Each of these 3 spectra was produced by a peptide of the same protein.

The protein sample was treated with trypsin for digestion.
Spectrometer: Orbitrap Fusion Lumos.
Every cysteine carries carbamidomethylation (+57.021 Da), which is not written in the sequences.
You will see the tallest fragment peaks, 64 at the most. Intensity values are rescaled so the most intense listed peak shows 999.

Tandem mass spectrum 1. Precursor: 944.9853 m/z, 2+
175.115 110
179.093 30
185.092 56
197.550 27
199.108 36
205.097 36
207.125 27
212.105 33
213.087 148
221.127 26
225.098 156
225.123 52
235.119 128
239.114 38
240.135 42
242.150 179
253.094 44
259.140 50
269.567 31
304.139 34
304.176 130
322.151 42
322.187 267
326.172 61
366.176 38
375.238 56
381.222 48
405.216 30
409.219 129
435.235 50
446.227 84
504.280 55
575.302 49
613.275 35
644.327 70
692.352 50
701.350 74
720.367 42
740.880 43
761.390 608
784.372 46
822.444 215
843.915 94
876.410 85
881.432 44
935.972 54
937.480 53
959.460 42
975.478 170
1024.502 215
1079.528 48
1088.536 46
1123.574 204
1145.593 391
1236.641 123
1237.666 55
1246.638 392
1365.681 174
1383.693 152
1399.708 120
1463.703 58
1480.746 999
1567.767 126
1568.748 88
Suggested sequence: AIHSPHTGIVDWAEVTR [99%]
Fragment ions:
mz,ion
1480.746,y13
761.390,y6
1246.638,y11
1145.593,y10
322.187,b3
1365.681,y12-H2O
975.478,y8
225.098,internal HS
1383.693,y12
304.176,b3-H2O
409.219,b4
235.119,internal PH
1567.767,y14
843.915,y15-H2O++
876.410,y7
1463.703,y13-NH3
185.092,internal SP
375.238,y3
504.280,y4
935.972,prec-H2O++
692.352,y12++
259.140,y2-NH3
381.222,a4
740.880,y13++
322.151,internal HSP
239.114,internal HT
304.139,internal HSP-H2O
207.125,internal PH-CO
Likely also present: GEFGVYLVSDGTTKPYR [z=2] - y3 435.235, y7 822.444, y9 1024.502, y10 1123.574, y12 1399.708

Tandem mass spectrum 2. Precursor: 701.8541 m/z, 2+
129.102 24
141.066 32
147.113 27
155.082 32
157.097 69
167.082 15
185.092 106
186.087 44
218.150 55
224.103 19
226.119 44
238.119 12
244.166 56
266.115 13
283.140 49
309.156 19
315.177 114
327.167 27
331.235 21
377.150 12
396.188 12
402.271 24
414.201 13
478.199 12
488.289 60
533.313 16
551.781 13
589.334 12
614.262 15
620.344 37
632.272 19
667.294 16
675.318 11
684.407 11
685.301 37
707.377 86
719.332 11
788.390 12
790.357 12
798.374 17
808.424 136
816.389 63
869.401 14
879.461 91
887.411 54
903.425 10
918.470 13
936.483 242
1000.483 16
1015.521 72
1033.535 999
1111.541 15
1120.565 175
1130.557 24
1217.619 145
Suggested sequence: NAPSPGATSSMAIAK [99%]
Fragment ions:
mz,ion
1033.535,y11
936.483,y10
1120.565,y12
1217.619,y13
808.424,y8
185.092,internal PS
879.461,y9
707.377,y7
1015.521,y11-H2O
157.097,internal PS-CO
218.150,y2
283.140,b3
186.087,b2
226.119,internal PGA
620.344,y6
155.082,internal PG
327.167,internal PGAT
147.113,y1
402.271,y4
129.102,y1-H2O
331.235,y3
533.313,y5
167.082,internal PS-H2O
551.781,y12-H2O++
266.115,b3-NH3
414.201,internal PGATS
918.470,y10-H2O
377.150,internal SSMA

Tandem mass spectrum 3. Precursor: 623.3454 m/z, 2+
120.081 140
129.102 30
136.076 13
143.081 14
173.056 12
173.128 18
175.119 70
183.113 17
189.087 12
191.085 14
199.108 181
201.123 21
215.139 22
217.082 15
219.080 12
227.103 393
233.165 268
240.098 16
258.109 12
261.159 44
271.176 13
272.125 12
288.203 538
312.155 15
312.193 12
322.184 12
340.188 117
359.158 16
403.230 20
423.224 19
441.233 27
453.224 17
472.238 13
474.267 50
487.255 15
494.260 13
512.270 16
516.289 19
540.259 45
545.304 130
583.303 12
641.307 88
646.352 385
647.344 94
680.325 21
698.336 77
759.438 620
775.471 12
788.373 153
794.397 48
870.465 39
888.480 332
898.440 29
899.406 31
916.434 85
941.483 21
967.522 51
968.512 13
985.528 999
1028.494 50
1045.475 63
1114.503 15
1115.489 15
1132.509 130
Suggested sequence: FIPEITAADIR [99%]
Fragment ions:
mz,ion
985.528,y9
759.438,y7
288.203,y2
227.103,internal PE
646.352,y6
888.480,y8
233.165,a2
199.108,internal PE-CO
120.081,imm. F
545.304,y5
340.188,internal IPE
175.119,y1
967.522,y9-H2O
474.267,y4
261.159,b2
870.465,y8-H2O
441.233,internal PEIT
215.139,internal IT
403.230,y3
512.270,internal PEITA
359.158,internal TAAD
487.255,b4
143.081,internal AA
968.512,y9-NH3
271.176,y2-NH3
258.109,internal AAD

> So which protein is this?
L-2-hydroxyglutarate dehydrogenase, mitochondrial (g.32141, A0A1B6GLC0, Cuerna arida).

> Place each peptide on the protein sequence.
AIHSPHTGIVDWAEVTR (178-194), FIPEITAADIR (381-391), NAPSPGATSSMAIAK (425-439).

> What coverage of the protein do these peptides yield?
Residue count: 43 covered of 452 total (10%).